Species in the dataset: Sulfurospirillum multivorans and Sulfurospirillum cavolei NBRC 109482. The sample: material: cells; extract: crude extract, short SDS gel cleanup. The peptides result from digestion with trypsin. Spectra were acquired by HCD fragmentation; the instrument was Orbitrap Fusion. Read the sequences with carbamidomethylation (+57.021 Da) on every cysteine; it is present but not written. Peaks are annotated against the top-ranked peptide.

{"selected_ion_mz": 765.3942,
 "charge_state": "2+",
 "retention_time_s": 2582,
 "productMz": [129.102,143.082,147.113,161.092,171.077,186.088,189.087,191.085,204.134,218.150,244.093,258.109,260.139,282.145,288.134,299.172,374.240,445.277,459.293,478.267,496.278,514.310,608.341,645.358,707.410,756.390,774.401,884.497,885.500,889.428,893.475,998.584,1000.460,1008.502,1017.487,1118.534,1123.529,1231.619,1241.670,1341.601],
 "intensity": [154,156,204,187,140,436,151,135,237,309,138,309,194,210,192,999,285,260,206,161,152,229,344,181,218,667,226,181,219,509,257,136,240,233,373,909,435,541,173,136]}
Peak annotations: [(129.102, "y1-H2O"), (147.113, "y1"), (186.088, "b2"), (218.150, "y2"), (244.093, "int QD"), (282.145, "b3-NH3"), (299.172, "b3"), (459.293, "y4"), (496.278, "b5-NH3"), (645.358, "y6"), (756.390, "b7"), (774.401, "y7"), (889.428, "y8"), (1000.460, "y9-NH3"), (1017.487, "y9"), (1118.534, "y10"), (1231.619, "y11")]
Proposed sequence: QGILTQDEADQIAK
Probability correct: 99%
PTMs: none
Elemental formula: C64H108N18O25
Calculated mass: 1528.7733 Da
Precursor mass error: +0.4 ppm
Backbone bonds with an ion: 10 of 13
Neutral mass: 1528.774 Da